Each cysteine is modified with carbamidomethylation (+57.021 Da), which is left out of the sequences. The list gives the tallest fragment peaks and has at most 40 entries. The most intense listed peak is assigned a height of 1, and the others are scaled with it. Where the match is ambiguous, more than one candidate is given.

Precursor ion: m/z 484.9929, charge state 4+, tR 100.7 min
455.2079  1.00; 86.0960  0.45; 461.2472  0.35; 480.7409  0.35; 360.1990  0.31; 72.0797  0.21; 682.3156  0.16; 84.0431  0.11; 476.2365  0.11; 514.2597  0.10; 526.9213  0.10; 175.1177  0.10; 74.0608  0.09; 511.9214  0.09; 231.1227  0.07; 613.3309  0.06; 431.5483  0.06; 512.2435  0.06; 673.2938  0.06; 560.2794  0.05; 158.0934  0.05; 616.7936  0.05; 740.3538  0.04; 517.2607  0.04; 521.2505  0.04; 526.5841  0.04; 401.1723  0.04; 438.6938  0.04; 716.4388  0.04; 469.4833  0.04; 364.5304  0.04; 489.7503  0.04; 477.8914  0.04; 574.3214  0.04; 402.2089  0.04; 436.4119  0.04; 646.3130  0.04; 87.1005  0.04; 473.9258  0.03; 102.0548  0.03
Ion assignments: 86.10 -> L/I immonium; 461.25 -> y4; 480.74 -> p-NH3++++; 360.20 -> y3; 72.08 -> V immonium; 682.32 -> b11++; 84.04 -> E-H2O immonium; 514.26 -> b4; 175.12 -> y1; 74.06 -> T immonium; 231.12 -> y4++; 613.33 -> b5; 673.29 -> b11-H2O++; 158.09 -> y1-NH3; 401.17 -> b3; 574.32 -> y5; 646.31 -> p+++; 87.10 -> L/I immonium 13C; 102.05 -> E immonium
Top hit: DREIVQNILEDLTGQR plus a calcium ion in place of two protons (+37.947 Da), site not determined 20%; else DRELVQNILEDLTGQR with a calcium ion in place of two protons (+37.947 Da); the site is not settled 20%
The sequence fits with Ile and with Leu.
Neutral mass: 1935.942 Da

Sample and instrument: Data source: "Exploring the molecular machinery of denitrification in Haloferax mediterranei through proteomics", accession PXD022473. The sample was sourced from Haloferax mediterranei ATCC 33500. Membrane pellet solubilised with Triton X-100, enriched by DEAE-Sepharose then Q-Sepharose; TCA precipitation, reduction, alkylation, trypsin in-solution digestion, C18 desalting; Agilent 1290 LC with AdvanceBio peptide mapping column, 6550 QTOF, positive ESI, Auto MS/MS top 20. Proteolytic enzyme: trypsin. Method used for fragmentation: CID.